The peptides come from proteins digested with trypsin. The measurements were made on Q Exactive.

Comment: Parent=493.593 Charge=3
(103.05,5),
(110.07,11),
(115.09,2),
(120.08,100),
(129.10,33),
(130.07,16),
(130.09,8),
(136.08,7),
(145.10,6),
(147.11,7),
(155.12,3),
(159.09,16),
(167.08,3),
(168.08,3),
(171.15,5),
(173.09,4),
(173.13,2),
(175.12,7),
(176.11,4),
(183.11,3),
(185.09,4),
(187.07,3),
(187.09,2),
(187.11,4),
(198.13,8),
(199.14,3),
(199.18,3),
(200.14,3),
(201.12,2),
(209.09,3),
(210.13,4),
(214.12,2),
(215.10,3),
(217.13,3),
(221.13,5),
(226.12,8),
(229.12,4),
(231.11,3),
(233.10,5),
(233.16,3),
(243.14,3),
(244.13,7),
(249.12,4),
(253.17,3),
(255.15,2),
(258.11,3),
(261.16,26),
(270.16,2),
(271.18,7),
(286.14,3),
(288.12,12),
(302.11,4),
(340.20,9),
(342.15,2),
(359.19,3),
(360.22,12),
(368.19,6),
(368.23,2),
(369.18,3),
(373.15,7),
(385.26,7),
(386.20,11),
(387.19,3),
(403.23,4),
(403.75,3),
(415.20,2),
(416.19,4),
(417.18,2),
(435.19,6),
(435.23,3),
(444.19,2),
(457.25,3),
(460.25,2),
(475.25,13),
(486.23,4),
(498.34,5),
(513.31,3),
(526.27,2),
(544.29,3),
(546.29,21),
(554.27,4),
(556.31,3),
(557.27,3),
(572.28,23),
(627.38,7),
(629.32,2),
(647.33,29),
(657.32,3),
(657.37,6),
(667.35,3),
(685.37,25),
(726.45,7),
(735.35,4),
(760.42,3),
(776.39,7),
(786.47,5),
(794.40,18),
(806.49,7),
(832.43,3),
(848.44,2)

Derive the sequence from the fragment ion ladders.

The 3+ precursor at m/z 493.593 corresponds to a neutral mass of 1477.757 Da.

Reading from the C-terminal end, the y series starts at water plus a proton (19.018):
y1 147.11: +128.09 = K
y2 261.16: +114.05 = N
y3 360.22: +99.06 = V
y4 475.25: +115.03 = D
y5 546.29: +71.04 = A
y6 647.33: +101.04 = T
y7 794.40: +147.07 = F
Final y -> MH+: 684.36 = a gap, not read here

b-ion series, N-terminus onward, starting at 1.007 (a proton):
b2 200.14: +199.13 = possibly A + K (order not shown)
b3 271.18: +71.04 = A
b4 386.20: +115.02 = D
b5 572.28: +186.08 = W
b6 685.37: +113.09 = L/I
b7 832.43: +147.06 = F

Putting the steps together: <199.13>ADWLFTADVNK. This is not a full sequence. L is written for L/I.

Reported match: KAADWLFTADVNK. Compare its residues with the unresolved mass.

- KA: calculated 199.132, observed 199.13
Whole peptide: calculated 1477.757 Da, measured 1477.757.

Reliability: 99%
Assigned peaks:
m/z 120.08: immonium F
m/z 129.10: y1-H2O
m/z 130.09: y1-NH3
m/z 145.10: TA-CO internal
m/z 147.11: y1
m/z 159.09: immonium W
m/z 173.09: TA internal
m/z 183.11: b2-NH3
m/z 185.09: b4-NH3 2+
m/z 187.07: AD internal
m/z 187.11: DV-CO internal
m/z 200.14: b2
m/z 214.12: VN internal
m/z 215.10: DV internal
m/z 221.13: FT-CO internal
m/z 231.11: FT-H2O internal
m/z 243.14: y2-H2O
m/z 244.13: y2-NH3
m/z 249.12: FT internal
m/z 253.17: b3-H2O
m/z 258.11: AAD internal
m/z 261.16: y2
m/z 271.18: b3
m/z 286.14: ADV internal
m/z 288.12: TAD internal
m/z 302.11: DW internal
m/z 360.22: y3
m/z 368.19: b4-H2O
m/z 369.18: b4-NH3
m/z 373.15: ADW internal
m/z 386.20: b4
m/z 387.19: TADV internal
m/z 415.20: DWL internal
m/z 435.19: FTAD internal
m/z 444.19: AADW internal
m/z 475.25: y4
m/z 486.23: ADWL internal
m/z 544.29: a5
m/z 546.29: y5
m/z 554.27: b5-H2O
m/z 572.28: b5
m/z 629.32: y6-H2O
m/z 647.33: y6
m/z 657.37: a6
m/z 667.35: b6-H2O
m/z 685.37: b6
m/z 776.39: y7-H2O
m/z 794.40: y7
m/z 832.43: b7